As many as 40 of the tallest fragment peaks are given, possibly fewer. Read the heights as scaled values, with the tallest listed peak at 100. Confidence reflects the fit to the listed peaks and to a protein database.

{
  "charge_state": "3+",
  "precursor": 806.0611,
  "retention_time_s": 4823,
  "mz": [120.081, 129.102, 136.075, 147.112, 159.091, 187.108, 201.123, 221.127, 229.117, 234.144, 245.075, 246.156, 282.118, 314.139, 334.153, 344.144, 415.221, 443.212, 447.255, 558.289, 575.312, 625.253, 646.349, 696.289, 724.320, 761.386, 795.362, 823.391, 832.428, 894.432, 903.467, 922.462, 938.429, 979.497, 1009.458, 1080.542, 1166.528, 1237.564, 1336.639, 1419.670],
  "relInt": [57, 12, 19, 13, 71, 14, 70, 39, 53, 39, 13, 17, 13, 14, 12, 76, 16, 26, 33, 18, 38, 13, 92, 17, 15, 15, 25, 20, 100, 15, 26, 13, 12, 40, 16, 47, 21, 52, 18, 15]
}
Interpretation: VEDVVGSHVEDAVTFWAQNVSK
Probability correct: 0.99
Mods: none
Elemental formula: C107H162N28O36
Calculated mass: 2415.1707 Da
Share of listed intensity explained: 79%
Bond coverage: 15 of 21
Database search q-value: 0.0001
Organism: Mus musculus
Fragment annotation: imm. F 120.081, y(1)-H2O 129.102, y(1) 147.112, imm. W 159.091, internal-VS 187.108, a(2) 201.123, b(2) 229.117, y(2) 234.144, internal-ED 245.075, internal-GSH 282.118, internal-FW 334.153, b(3) 344.144, b(4) 443.212, y(4) 447.255, y(5)-NH3 558.289, y(5) 575.312, y(6) 646.349, b(8) 823.391, y(7) 832.428, b(9) 922.462, y(8) 979.497, y(9) 1080.542, b(11) 1166.528, b(12) 1237.564, b(13) 1336.639, b(14)-H2O 1419.670

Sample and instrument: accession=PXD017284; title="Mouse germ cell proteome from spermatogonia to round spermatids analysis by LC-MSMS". Species sampled: Mus musculus. Experimental condition: material: male germ cells; fraction: fraction 3. The proteins were cleaved with trypsin. MS instrument: Q Exactive HF | fragmentation: HCD.